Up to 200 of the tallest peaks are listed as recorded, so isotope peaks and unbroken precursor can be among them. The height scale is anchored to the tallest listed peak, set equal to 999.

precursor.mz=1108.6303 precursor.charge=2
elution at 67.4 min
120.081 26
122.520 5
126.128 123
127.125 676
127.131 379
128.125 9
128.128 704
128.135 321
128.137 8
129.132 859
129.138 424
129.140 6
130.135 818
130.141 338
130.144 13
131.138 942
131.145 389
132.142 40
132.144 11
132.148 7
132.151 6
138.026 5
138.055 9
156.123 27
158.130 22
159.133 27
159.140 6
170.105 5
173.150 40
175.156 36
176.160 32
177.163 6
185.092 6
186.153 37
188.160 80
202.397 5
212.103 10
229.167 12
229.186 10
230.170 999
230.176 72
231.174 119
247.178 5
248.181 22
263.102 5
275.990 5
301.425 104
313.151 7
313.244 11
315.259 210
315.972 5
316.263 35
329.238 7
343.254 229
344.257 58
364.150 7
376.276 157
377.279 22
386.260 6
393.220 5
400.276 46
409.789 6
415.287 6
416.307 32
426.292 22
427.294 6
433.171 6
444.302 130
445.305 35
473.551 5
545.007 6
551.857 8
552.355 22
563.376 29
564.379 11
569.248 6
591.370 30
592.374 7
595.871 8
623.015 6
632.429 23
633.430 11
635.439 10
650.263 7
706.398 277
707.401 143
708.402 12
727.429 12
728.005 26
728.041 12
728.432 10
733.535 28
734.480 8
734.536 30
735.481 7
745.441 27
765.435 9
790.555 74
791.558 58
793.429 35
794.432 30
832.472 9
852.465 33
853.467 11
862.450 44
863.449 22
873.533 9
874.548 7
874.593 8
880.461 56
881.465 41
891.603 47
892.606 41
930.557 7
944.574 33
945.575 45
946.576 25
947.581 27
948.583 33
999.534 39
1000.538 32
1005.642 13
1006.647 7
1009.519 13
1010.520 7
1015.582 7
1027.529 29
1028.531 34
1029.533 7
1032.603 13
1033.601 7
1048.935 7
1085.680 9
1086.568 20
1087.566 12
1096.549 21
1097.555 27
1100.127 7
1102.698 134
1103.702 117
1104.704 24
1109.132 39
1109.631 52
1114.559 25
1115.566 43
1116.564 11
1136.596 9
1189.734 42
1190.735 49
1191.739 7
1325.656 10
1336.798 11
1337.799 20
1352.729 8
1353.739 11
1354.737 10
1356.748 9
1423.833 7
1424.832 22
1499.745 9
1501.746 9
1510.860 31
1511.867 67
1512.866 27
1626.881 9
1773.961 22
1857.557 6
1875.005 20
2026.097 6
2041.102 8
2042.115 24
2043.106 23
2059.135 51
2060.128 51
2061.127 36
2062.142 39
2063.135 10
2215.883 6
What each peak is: y1 +K(tmt) (376.276), y2 +K(tmt) (733.535), y3 +G (790.555), y4 +T (891.603), y5 +N (1005.642), y6 +P (1102.698), y7 +S (1189.734), y8 +F (1336.798), y9 +S (1423.833), y10 +S (1510.860), b1 +(tmt)-L (343.254), b2 +T (444.302), b3 +F (591.370), b4 +D (706.398), b5 +S (793.429), b6 +S (880.461), b7 +F (1027.529), b8 +S (1114.559), b10 +PN (1325.656), y6-NH3 (1085.680), b2-H2O (426.292), b6-H2O (862.450), b7-H2O (1009.519), b8-H2O (1096.549), a1 (315.259), a2 (416.307), a3 (563.376), a5 (765.435), a6 (852.465), a7 (999.534), a8 (1086.568), int. SP (185.092), int. PN (212.103), int. FD (263.102), int. PNT (313.151), int. TFD (364.150), int. GK(tmt) (415.287), int. PNTGK(tmt) (727.429), immonium F (120.081), tag ion (230.170), tag reporter (126.128), tag reporter (127.125), tag reporter (127.131), tag reporter (128.125), tag reporter (128.128), tag reporter (128.135), tag reporter (128.137), tag reporter (129.132), tag reporter (129.138), tag reporter (129.140), tag reporter (130.135), tag reporter (130.141), tag reporter (130.144), tag reporter (131.138), tag reporter (131.145), tag reporter+i (132.142), tag reporter+i (132.148), tag ion+i (231.174), a1+i (316.263), b1+i (344.257), y1+i (377.279), b2-H2O+i (427.294), b2+i (445.305), a3+i (564.379), b3+i (592.374), b4+i (707.401), b4+2i (708.402), int. PNTGK(tmt)+i (728.432), y3+i (791.558), b5+i (794.432), a6+i (853.467), b6-H2O+i (863.449), b6+i (881.465), y4+i (892.606), a7+i (1000.538), y5+i (1006.647), b7-H2O+i (1010.520), b7+i (1028.531), b7+2i (1029.533), a8+i (1087.566), b8-H2O+i (1097.555), y6+i (1103.702), y6+2i (1104.704), y7+i (1190.735), y7+2i (1191.739)
Best match: (tmt)-LTFDSSFSPNTGK(tmt)K(tmt)
How sure: confident
Lower-ranked matches: none close
Calculated monoisotopic mass: 2215.2457 Da
Matched intensity: 85%
Source protein: Non-selective voltage-gated ion channel VDAC1 (Vdac1, Q60932)
Measured neutral mass: 2215.246 Da
Order taken from the database: none

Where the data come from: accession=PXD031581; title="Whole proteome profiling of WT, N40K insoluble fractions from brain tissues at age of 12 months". Material from Mus musculus was analysed. Sample conditions: run type: fraction series; material: hippocampus; time: 12 months of age; extract: RIPA-insoluble fraction (8 M urea, 2% SDS); tmt mix: wild type and N40K transgenic; fraction: 30. Enzymatic digestion was performed using trypsin. Acquisition details: instrument Q Exactive HF, fragmentation HCD.